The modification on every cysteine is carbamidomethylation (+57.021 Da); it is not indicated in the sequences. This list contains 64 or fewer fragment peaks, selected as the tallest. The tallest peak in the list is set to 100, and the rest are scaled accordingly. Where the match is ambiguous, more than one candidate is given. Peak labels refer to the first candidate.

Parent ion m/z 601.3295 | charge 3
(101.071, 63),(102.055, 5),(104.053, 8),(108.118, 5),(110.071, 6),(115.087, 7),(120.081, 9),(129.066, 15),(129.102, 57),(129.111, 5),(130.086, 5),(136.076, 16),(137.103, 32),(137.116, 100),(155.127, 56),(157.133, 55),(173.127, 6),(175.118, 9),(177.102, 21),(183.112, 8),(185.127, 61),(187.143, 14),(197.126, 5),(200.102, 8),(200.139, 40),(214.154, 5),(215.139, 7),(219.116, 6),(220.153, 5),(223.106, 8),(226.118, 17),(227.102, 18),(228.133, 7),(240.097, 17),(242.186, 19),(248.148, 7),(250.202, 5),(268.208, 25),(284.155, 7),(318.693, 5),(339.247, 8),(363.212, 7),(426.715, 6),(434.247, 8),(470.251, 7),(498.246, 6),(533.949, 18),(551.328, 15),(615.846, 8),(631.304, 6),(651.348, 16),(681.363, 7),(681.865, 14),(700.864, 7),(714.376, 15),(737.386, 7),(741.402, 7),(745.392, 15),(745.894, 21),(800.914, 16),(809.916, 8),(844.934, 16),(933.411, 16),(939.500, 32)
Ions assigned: 155.127 y1 +K[+8.0142], 268.208 y2 +L, 339.247 y3 +A, 551.328 y10++, 615.846 y11++ +E, 681.363 y12++ +M, 745.392 y13++ +Q, 844.934 y15++ +AQ, 185.127 b2 +LA, 137.116 y1-H2O, 800.914 y14-NH3++, 157.133 a2, 101.071 imm Q, 102.055 imm E, 104.053 imm M, 745.894 y13++ 13C
Suggested sequence: LAQQMENR[+10.0083]PSVQAALK[+8.0142]
Posterior probability: 0.99
Next best: none
PTMs: a heavy SILAC label on R8 and a heavy SILAC label on K16
Formula: C63[13C]12H130N18[15N]6O24S
Mass error: +1.7 ppm
Intensity explained: 45%
Cleavages seen: 9 of 15
Precursor neutral mass: 1800.967 Da
Residues whose order the peaks leave open: N7-A13

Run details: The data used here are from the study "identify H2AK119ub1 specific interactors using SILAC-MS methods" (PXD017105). The sample comes from Homo sapiens. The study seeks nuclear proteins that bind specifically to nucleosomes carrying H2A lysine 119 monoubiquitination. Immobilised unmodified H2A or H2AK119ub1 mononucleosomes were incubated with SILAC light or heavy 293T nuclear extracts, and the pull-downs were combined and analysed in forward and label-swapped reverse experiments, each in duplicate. The digest was prepared with trypsin. The spectra come from Q Exactive, and fragmentation was by HCD.